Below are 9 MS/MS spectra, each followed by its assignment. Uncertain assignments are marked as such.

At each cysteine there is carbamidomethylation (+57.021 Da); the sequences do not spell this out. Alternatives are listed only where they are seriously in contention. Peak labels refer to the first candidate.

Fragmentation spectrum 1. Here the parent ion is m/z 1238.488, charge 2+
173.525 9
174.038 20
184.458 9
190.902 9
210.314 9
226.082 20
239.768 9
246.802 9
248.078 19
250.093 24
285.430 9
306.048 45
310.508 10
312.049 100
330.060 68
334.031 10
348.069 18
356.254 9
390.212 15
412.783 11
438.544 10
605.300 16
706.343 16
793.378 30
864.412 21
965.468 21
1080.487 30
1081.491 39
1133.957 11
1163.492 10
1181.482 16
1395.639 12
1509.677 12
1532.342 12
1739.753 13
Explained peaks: none made
Candidates: no peptide assigned

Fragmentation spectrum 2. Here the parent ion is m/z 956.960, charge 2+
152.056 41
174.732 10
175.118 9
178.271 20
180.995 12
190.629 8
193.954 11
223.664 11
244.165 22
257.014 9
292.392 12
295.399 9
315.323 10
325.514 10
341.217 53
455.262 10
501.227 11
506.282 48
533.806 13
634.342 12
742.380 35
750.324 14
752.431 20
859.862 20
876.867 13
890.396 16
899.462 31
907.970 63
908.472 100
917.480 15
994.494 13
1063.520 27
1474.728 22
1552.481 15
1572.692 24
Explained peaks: none made
Candidates: unassigned

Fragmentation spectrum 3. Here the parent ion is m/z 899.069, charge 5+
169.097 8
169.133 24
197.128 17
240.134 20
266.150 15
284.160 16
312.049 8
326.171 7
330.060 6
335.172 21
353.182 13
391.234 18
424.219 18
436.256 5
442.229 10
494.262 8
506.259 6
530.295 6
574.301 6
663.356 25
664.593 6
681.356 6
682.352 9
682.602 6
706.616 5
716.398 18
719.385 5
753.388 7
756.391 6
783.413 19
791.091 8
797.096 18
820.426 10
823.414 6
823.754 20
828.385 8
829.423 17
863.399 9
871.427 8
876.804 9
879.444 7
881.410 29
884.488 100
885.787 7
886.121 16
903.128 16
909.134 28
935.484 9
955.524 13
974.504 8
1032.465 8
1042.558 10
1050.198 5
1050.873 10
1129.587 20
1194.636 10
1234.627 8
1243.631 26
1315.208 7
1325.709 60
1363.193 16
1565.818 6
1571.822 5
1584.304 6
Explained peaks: none made
Candidates: unknown

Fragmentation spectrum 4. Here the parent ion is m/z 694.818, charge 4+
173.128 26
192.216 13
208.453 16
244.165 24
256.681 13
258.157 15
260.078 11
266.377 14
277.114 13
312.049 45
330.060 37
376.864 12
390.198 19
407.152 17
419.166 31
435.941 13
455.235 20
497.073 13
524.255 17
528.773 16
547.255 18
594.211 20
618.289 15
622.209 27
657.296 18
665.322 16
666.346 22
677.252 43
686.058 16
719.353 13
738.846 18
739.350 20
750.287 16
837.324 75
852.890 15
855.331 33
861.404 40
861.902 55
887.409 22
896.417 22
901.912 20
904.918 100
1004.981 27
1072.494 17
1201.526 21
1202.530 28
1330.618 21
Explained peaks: 390.198 = y3 +NEK, 666.346 = y5 +YI, 1072.494 = y8 +YNE, 1201.526 = y9 +E, 665.322 = y10++ +K, 738.846 = y11++ +F, 861.404 = y14++ +GST, 904.918 = y15++ +S, 1004.981 = y17++ +SL, 258.157 = b2 +RT, 277.114 = b4++ +S[+79.9663]Q, 855.331 = b7 +SQS, 852.890 = b15++, 896.417 = y15-NH3++, 750.287 = b6-H2O, 837.324 = b7-H2O, 419.166 = b7-H2O++, 407.152 = EYN internal, 739.350 = y11++ isotope, 861.902 = y14++ isotope, 1202.530 = y9 isotope
Candidates:
1. RTS[+79.9663]QSQSLSGSTFKEYNEYINEK (tentative, 55%)
2. RTSQS[+79.9663]QSLSGSTFKEYNEYINEK (speculative, 25%)
3. RT[+79.9663]SQSQSLSGSTFKEYNEYINEK (speculative, 15%)
The site of the modification is ambiguous.

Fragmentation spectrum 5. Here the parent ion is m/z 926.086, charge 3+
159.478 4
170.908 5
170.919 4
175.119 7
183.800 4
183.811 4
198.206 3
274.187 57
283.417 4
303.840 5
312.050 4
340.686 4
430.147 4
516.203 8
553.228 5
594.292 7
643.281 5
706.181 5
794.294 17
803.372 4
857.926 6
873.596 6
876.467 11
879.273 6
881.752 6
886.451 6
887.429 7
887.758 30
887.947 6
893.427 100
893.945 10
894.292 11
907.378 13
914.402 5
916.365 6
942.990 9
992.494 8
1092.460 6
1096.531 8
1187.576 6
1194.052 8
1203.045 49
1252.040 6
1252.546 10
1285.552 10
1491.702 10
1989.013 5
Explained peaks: none made
Candidates: unknown

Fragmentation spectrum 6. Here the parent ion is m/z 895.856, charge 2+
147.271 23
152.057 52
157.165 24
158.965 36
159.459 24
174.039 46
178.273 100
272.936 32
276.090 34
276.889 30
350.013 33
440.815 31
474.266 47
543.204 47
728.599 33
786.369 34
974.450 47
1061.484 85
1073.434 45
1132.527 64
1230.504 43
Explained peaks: none made
Candidates: unidentified

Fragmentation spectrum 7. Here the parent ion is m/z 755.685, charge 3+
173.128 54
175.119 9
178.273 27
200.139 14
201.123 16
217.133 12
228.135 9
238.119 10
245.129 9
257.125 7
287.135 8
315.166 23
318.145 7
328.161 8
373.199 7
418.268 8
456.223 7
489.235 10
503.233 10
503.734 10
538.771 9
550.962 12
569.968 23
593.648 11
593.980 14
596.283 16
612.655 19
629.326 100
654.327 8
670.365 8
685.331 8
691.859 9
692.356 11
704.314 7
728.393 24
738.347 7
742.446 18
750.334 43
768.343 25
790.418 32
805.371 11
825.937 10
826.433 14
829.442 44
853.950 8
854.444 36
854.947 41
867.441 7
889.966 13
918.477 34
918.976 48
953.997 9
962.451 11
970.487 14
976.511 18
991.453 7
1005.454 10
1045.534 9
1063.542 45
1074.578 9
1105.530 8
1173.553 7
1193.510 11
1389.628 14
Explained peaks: 175.119 = y1 +R, 629.326 = y5, 315.166 = y5++, 728.393 = y6 +V, 829.442 = y7 +T, 976.511 = y8 +F, 1063.542 = y9 +S, 768.343 = b6, 287.135 = y2-NH3, 1045.534 = y9-H2O, 373.199 = b3-H3PO4, 670.365 = b6-H3PO4, 750.334 = b6-H2O, 1005.454 = b9-H3PO4, 503.233 = b9-H3PO4++, 596.283 = b11-H3PO4++, 503.734 = b9-H3PO4++ isotope
Candidates:
1. RFS[+79.9663]PSLPS[+79.9663]AVSFTVPEVER (good, 85%)
2. RFSPS[+79.9663]LPS[+79.9663]AVSFTVPEVER (speculative, 10%)
3. RFS[+79.9663]PS[+79.9663]LPSAVSFTVPEVER (speculative, 5%)
The site of the modification is ambiguous.
Elemental formula: C95H151N25O35P2
Matched intensity: 37%

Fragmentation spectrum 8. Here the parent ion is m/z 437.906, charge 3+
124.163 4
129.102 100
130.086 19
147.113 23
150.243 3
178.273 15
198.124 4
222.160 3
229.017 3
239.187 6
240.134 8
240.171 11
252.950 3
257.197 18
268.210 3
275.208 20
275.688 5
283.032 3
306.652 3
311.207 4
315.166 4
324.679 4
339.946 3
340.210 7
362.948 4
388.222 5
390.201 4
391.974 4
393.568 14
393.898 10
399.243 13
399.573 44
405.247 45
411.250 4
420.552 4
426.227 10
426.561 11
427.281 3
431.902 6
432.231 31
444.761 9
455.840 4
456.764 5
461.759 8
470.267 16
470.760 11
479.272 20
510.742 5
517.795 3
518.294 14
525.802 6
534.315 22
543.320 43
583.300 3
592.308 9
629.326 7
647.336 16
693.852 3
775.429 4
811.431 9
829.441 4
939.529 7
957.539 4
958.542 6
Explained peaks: none made
Candidates: unidentified

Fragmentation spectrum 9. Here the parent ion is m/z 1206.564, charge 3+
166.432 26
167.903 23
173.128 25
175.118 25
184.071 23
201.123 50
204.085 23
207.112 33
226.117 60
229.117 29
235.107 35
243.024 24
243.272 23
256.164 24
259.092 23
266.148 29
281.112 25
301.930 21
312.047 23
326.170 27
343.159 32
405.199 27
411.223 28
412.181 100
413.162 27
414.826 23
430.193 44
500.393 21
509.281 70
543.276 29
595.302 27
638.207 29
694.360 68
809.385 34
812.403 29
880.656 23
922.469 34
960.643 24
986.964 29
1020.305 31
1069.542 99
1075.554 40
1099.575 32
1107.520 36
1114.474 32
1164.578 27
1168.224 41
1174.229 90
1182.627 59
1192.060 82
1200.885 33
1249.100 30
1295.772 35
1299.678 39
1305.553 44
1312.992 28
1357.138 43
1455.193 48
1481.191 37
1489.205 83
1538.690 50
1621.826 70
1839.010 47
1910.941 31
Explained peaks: none made
Candidates: no peptide assigned

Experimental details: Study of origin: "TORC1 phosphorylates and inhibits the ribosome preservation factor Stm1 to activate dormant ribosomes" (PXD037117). The study covers Saccharomyces cerevisiae and Homo sapiens. The study asks how TORC1 controls dormant ribosomes held by the preservation factor Stm1 under rapamycin or nitrogen starvation, and whether TORC1 phosphorylates Stm1 on re-feeding; the mammalian ortholog SERBP1 is also studied. Cells lysed in guanidine HCl, reduced, alkylated with chloroacetamide, trypsin digested, C18 desalted, Fe(III)-IMAC phosphopeptide enrichment; EASY-nLC 1200 C18 nanoLC, Orbitrap Fusion Lumos DDA with HCD and Orbitrap MS2. Spectrometer: Orbitrap Fusion Lumos.